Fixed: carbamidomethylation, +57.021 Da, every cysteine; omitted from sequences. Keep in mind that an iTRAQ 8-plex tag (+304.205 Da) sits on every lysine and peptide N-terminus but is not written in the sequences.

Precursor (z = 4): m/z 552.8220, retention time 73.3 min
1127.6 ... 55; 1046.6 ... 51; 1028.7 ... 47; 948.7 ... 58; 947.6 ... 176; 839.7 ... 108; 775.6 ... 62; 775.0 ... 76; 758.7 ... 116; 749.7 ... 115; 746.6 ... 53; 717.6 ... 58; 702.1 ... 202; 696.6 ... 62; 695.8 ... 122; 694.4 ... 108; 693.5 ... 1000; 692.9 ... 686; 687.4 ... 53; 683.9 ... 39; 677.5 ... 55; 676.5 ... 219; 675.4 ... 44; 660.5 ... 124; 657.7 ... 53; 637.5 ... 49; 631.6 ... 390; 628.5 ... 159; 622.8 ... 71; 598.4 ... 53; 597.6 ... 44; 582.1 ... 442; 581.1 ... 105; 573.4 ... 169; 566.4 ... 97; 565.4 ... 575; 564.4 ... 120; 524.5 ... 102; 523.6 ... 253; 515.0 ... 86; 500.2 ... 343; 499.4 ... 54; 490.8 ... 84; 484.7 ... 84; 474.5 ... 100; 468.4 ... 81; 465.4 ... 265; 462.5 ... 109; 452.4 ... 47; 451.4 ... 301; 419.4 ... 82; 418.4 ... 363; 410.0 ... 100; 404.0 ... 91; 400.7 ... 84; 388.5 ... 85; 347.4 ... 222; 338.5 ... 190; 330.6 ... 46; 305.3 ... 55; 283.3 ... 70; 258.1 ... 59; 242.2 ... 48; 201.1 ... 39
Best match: IIEGTEVVQEIQNK (0.99)
Calculated monoisotopic mass: 2207.2623 Da; Error: -1.5 ppm; Bonds covered: 12 of 13; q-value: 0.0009; Observed mass: 2207.259 Da
Peak identities: 283.3: y2(2+), 347.4: y3(2+), 404.0: y4(2+), 410.0: b5(2+), 418.4: b1, 419.4: b1 13C, 451.4: y1, 452.4: y1 13C, 468.4: y5(2+), 474.5: b6(2+), 515.0: b7-H2O(2+), 564.4: b8-H2O(2+), 565.4: y2, 566.4: y2 13C, 582.1: y7(2+), 628.5: b9-H2O(2+), 631.6: y8(2+), 637.5: b9(2+), 660.5: b3, 675.4: y3-H2O, 676.5: y3-NH3, 677.5: y3-NH3 13C, 692.9: b10-H2O(2+), 693.5: y3, 694.4: y3 13C, 695.8: y9(2+), 702.1: b10(2+), 717.6: b4, 746.6: y10(2+), 749.7: b11-H2O(2+), 758.7: b11(2+), 775.0: y11(2+), 839.7: y12(2+), 947.6: b6, 948.7: b6 13C, 1028.7: b7-H2O, 1127.6: b8-H2O

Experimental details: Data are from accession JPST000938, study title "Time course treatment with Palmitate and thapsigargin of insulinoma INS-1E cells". Sample from Rattus rattus. Sample conditions: material: INS-1E insulinoma cells; strain: INS-1E. Digested with trypsin. MS2 spectra: CID, acquired on LTQ Orbitrap Velos. Expect fragment mass errors of up to 0.5 m/z.